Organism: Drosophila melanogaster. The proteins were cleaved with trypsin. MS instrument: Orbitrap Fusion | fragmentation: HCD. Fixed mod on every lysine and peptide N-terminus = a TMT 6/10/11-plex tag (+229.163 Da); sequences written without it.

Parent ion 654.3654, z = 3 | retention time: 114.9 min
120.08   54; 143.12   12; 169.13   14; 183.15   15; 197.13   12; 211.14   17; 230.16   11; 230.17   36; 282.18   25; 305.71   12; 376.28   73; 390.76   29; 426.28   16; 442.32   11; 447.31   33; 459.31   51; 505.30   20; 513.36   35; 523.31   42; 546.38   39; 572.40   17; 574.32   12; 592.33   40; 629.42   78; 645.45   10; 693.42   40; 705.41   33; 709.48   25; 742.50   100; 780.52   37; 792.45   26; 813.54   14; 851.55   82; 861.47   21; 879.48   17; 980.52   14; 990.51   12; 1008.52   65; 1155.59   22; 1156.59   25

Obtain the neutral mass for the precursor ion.
The calculation (m/z − 1.00728) × 3 returns 1960.074 Da.

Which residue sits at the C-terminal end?
Residue: lysine (K).

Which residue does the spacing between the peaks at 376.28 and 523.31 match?
Peak-to-peak difference 147.03; matches methionine (M) with oxidation, residue mass 147.04.

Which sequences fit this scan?
FQSISSEFLGLM[Oxidation]K
Certainty: firm, 99%
Close rivals: none close

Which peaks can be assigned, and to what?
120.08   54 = immonium F; 143.12   12 = none; 169.13   14 = none; 183.15   15 = none; 197.13   12 = none; 211.14   17 = none; 230.16   11 = none; 230.17   36 = intact tag; 282.18   25 = none; 305.71   12 = none; 376.28   73 = y1; 390.76   29 = none; 426.28   16 = none; 442.32   11 = none; 447.31   33 = none; 459.31   51 = y2-CH4SO; 505.30   20 = b2; 513.36   35 = none; 523.31   42 = y2; 546.38   39 = none; 572.40   17 = y3-CH4SO; 574.32   12 = b3-H2O; 592.33   40 = b3; 629.42   78 = y4-CH4SO; 645.45   10 = none; 693.42   40 = y4; 705.41   33 = b4; 709.48   25 = none; 742.50   100 = y5-CH4SO; 780.52   37 = none; 792.45   26 = b5; 813.54   14 = none; 851.55   82 = none; 861.47   21 = b6-H2O; 879.48   17 = b6; 980.52   14 = a7; 990.51   12 = b7-H2O; 1008.52   65 = b7; 1155.59   22 = b8; 1156.59   25 = b8 isotope

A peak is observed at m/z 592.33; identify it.
That's b3 at m/z 592.33, in other words the first 3 residues (FQS), charge 1+.

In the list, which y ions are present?
y1, y2 and y4.